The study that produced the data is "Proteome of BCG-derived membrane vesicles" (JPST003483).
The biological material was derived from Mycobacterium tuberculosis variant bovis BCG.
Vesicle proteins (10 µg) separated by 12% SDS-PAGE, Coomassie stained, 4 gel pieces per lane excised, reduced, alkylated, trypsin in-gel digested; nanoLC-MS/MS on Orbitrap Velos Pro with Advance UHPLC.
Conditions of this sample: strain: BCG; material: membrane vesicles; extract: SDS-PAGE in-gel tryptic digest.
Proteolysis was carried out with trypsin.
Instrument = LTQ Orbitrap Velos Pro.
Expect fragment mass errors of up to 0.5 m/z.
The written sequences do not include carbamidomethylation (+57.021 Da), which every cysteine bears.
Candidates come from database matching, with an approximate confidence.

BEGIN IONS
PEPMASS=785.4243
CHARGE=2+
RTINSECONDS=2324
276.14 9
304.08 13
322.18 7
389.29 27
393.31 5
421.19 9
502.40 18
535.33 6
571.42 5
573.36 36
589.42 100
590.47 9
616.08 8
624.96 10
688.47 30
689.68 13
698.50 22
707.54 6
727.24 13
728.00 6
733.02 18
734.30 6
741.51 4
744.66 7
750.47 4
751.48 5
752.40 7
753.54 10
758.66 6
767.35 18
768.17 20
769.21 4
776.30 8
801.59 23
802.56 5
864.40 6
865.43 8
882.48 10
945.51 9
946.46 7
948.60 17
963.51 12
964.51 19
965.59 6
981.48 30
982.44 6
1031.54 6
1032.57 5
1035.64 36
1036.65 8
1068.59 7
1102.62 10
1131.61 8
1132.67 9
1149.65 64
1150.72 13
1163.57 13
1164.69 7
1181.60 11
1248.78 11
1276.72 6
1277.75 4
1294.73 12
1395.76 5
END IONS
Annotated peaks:
276.14,y2 +TR
389.29,y3 +L
502.40,y4 +L
589.42,y5 +S
688.47,y6 +V
801.59,y7 +L
948.60,y8 +M[+15.9949]
1035.64,y9 +S
1149.65,y10 +N
1248.78,y11 +V
624.96,y11²⁺
698.50,y12²⁺ +F
322.18,b3 +SSF
421.19,b4 +V
535.33,b5 +N
882.48,b8 +SM[+15.9949]L
981.48,b9 +V
1068.59,b10 +S
1181.60,b11 +L
1294.73,b12 +L
571.42,y5-H2O
1131.61,y10-H2O
1132.67,y10-NH3
733.02,y13-H2O²⁺
304.08,b3-H2O
751.48,b7-H2O
752.40,b7-NH3
864.40,b8-H2O
865.43,b8-NH3
963.51,b9-H2O
964.51,b9-NH3
1163.57,b11-H2O
1276.72,b12-H2O
393.31,a4
776.30,precursor-H2O²⁺
590.47,y5 13C
802.56,y7 13C
965.59,b9-NH3 13C
982.44,b9 13C
1036.65,y9 13C
1150.72,y10 13C
Interpretation: SSFVNSM[+15.9949]LVSLLTR, probability 99%
Modifications: oxidation on M7 | Molecular formula: C68H116N18O22S | Precursor error: +6.9 ppm | Explained intensity: 75% | Cleavages seen: 11 of 13 | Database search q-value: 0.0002 | Source protein: DNA translocase FtsK (ftsK, P9WNA3) | Residues: 500-513 | Observed mass: 1568.834 Da